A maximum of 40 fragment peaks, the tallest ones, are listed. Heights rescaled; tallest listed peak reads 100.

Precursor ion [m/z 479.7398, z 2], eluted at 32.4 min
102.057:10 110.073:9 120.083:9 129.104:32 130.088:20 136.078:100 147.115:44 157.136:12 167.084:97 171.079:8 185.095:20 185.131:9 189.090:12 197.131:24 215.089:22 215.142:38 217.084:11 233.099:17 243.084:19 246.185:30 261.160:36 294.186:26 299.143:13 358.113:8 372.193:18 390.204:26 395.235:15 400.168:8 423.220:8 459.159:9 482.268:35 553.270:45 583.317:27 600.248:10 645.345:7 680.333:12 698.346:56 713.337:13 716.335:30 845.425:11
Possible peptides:
1. ELYYEGGK (probable)
Modified residues: none | Elemental formula: C44H63N9O15 | Bonds covered: 5 of 7 | Precursor neutral mass: 957.465 Da
Interpreted peaks:
mz,ion
147.115,y(1)
261.160,y(3)
390.204,y(4)
553.270,y(5)
716.335,y(6)
129.104,y(1)-H2O
130.088,y(1)-NH3
372.193,y(4)-H2O
102.057,a(1)
215.142,a(2)
136.078,immonium Y

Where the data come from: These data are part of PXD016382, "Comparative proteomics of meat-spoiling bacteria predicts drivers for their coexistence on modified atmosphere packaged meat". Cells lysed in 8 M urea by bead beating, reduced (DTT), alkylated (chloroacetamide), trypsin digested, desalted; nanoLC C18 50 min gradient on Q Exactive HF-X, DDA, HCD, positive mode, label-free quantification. Experimental condition: material: bacterial cells; medium: meat simulation medium; time: exponential growth phase. Peptides were generated by digestion with trypsin. MS instrument: Q Exactive HF-X | fragmentation: HCD.